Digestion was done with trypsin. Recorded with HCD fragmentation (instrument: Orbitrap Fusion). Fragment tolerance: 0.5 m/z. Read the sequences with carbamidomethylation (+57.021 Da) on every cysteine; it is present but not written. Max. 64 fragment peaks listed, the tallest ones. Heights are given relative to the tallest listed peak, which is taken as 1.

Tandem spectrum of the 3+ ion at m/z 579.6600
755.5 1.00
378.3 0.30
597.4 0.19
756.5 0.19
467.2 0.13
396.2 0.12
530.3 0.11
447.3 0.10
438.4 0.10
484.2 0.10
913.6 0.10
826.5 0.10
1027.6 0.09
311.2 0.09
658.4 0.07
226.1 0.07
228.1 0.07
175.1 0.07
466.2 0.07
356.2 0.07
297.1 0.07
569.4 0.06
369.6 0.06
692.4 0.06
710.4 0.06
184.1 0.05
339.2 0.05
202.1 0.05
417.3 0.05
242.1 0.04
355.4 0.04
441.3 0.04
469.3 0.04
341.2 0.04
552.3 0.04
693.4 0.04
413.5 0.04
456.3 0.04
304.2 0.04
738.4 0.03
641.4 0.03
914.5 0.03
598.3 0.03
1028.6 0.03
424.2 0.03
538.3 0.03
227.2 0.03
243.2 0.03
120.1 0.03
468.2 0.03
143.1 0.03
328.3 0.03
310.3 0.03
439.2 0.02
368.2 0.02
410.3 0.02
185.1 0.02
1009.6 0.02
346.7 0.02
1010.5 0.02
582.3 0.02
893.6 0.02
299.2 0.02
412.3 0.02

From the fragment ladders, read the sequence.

In neutral form, the 3+ precursor at m/z 579.6600 has a mass of 1735.958 Da.

Start at 19.018 (water plus a proton) and follow the y series from the C-terminus:
y1 175.1: +156.1 = R
y2 304.2: +129.1 = E
y3 417.3: +113.1 = L/I
y4 530.3: +113.0 = L/I
y5 658.4: +128.1 = K/Q
y6 755.5: +97.1 = P
y7 826.5: +71.0 = A
y8 913.6: +87.1 = S
y9 1027.6: +114.0 = N
Mass difference, last y ion to MH+: 709.4 = a gap, not read here

In the b series, reading runs from the N-terminus and begins at a proton (1.007):
b? 356.2: +355.2 = a gap, not read here
b? 484.2: +128.0 = tentatively K/Q, or A + G, order unknown
b? 597.4: +113.2 = L/I
b? 710.4: +113.0 = L/I

Combined: [gap 355.2][gap 128.0]LLNSAP(K/Q)LLER. These steps give only the mass of each gap. Leu and Ile weigh the same, so both are written L.

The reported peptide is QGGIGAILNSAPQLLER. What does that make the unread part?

QGGI accounts for the 355.2 gap (calc. 355.186).
GA accounts for the 128.0 gap (calc. 128.059).
Total: 1735.958 Da calculated, 1735.958 Da from the precursor.

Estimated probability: 0.99
Annotated peaks: 175.1 [y1], 226.1 [b3-NH3], 304.2 [y2], 339.2 [b4-NH3], 356.2 [b4], 378.3 [y6++], 396.2 [b5-NH3], 417.3 [y3], 447.3 [b10-H2O++], 466.2 [b6-H2O], 467.2 [b6-NH3], 468.2 [b6-NH3 13C], 484.2 [b6], 530.3 [y4], 597.4 [b7], 598.3 [b7 13C], 641.4 [y5-NH3], 658.4 [y5], 692.4 [b8-H2O], 710.4 [b8], 755.5 [y6], 756.5 [y6 13C], 826.5 [y7], 913.6 [y8], 914.5 [y8 13C], 1009.6 [y9-H2O], 1027.6 [y9], 1028.6 [y9 13C]